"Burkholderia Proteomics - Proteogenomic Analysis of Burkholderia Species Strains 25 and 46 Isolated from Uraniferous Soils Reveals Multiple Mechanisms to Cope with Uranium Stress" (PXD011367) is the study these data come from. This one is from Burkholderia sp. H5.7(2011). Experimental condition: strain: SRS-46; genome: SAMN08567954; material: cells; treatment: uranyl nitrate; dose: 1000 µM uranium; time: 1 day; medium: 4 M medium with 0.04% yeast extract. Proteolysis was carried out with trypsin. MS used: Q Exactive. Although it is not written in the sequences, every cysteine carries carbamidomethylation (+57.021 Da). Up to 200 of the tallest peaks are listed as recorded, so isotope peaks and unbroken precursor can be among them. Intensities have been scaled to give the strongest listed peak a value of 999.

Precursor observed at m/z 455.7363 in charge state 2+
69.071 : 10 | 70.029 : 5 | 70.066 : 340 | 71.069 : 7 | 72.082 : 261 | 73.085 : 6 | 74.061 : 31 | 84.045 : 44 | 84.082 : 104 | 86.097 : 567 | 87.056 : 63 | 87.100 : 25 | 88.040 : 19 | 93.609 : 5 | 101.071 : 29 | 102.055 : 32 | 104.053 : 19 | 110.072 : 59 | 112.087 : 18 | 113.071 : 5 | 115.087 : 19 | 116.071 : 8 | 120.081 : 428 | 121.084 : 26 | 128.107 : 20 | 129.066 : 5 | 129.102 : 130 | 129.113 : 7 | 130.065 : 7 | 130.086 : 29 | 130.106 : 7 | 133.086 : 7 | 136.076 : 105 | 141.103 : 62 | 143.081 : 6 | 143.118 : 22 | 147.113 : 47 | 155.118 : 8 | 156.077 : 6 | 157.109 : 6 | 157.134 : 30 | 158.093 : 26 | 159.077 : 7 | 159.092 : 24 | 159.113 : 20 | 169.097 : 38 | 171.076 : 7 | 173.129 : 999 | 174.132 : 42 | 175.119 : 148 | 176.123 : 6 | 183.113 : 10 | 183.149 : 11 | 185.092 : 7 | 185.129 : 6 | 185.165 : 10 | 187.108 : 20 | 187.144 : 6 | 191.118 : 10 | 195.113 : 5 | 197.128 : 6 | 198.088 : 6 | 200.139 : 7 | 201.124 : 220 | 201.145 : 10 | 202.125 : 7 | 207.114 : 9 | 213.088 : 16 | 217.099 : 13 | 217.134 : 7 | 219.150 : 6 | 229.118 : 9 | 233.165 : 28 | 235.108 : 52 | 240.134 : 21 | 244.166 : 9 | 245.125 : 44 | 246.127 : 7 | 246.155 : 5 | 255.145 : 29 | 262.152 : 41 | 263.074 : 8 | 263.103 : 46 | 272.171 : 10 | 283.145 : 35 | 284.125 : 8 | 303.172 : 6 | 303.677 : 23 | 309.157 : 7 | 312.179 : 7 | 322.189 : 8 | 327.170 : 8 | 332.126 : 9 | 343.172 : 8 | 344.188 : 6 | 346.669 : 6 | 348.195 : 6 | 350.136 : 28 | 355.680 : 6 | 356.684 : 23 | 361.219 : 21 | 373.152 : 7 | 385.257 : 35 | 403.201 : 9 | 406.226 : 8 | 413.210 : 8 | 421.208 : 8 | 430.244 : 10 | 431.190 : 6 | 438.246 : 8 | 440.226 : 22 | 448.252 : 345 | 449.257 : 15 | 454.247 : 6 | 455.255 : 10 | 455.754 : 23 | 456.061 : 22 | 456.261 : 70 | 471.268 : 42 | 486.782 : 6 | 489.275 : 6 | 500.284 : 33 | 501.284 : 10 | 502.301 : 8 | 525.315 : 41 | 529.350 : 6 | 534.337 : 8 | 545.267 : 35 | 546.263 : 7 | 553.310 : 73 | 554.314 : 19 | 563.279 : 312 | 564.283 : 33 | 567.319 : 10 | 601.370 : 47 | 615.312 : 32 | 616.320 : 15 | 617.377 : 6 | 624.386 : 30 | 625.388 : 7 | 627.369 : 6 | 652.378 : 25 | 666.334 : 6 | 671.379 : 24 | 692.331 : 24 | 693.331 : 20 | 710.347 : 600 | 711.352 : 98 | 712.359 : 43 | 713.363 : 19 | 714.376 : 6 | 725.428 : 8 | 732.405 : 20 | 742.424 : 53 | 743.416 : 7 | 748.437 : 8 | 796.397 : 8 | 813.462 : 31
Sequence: SLFDSVSR (prob. 99%)
PTMs: none
Chemical formula: C39H63N11O14
Calculated monoisotopic mass: 909.4556 Da
Precursor mass error: +2.7 ppm
Matched intensity: 64%
Bonds covered: 6 of 7
Neutral mass: 909.458 Da
Residues whose order the peaks leave open: S1-L2
Identified fragments: 175.12 -> y1, 262.15 -> y2, 361.22 -> y3, 448.25 -> y4, 563.28 -> y5, 710.35 -> y6, 355.68 -> y6^2+, 201.12 -> b2, 348.20 -> b3, 157.11 -> y1-H2O, 158.09 -> y1-NH3, 245.13 -> y2-NH3, 430.24 -> y4-H2O, 545.27 -> y5-H2O, 692.33 -> y6-H2O, 346.67 -> y6-H2O^2+, 183.11 -> b2-H2O, 173.13 -> a2, 159.11 -> int(SV-CO), 169.10 -> int(SV-H2O), 187.11 -> int(SV), 235.11 -> int(FD-CO), 263.10 -> int(FD), 332.13 -> int(FDS-H2O), 350.14 -> int(FDS), 72.08 -> immonium V, 86.10 -> immonium L/I, 88.04 -> immonium D, 112.09 -> immonium R-NH3, 120.08 -> immonium F, 129.11 -> immonium R, 73.09 -> immonium V isotope, 87.10 -> immonium L/I isotope, 121.08 -> immonium F isotope, 174.13 -> a2 isotope, 176.12 -> y1 isotope, 202.13 -> b2 isotope, 246.13 -> y2-NH3 isotope, 449.26 -> y4 isotope, 564.28 -> y5 isotope, 693.33 -> y6-H2O isotope, 711.35 -> y6 isotope
Probably mixed in: RGEPLVPDDLPR/3 at m/z 455.25, with 272.17 -> y2, 343.17 -> b3, 385.26 -> y3, 440.23 -> b4, 500.28 -> y4, 553.31 -> b5, 615.31 -> y5, 652.38 -> b6, 712.36 -> y6